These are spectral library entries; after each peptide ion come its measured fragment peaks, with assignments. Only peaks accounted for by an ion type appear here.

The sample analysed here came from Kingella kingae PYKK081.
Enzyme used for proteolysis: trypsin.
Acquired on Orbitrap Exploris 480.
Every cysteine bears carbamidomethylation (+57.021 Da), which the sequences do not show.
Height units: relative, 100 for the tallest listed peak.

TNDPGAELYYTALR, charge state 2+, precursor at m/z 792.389
[
129.066; 5 (int GA)
155.082; 6 (int PG)
175.119; 5 (y1)
185.092; 2 (int DP-28)
188.103; 2 (a2)
199.072; 3 (b2-17)
213.087; 2 (int DP)
216.098; 14 (b2)
226.119; 8 (int PGA)
230.077; 4 (int ND)
258.109; 2 (int GAE)
270.109; 5 (int DPG)
288.203; 2 (y2)
313.114; 2 (b3-18)
314.098; 6 (b3-17)
331.124; 14 (b3)
341.145; 3 (int DPGA)
355.163; 10 (int PGAE)
359.240; 4 (y3)
460.288; 7 (y4)
468.170; 2 (b5-17)
468.247; 4 (int PGAEL)
556.235; 2 (b6)
623.353; 16 (y5)
631.306; 2 (int PGAELY)
685.278; 2 (b7)
786.415; 34 (y6)
899.500; 35 (y7)
1010.531; 3 (y8-18)
1028.542; 33 (y8)
1099.578; 14 (y9)
1156.598; 34 (y10)
1253.654; 100 (y11)
1368.674; 12 (y12)
]
Confidence in the match: very strong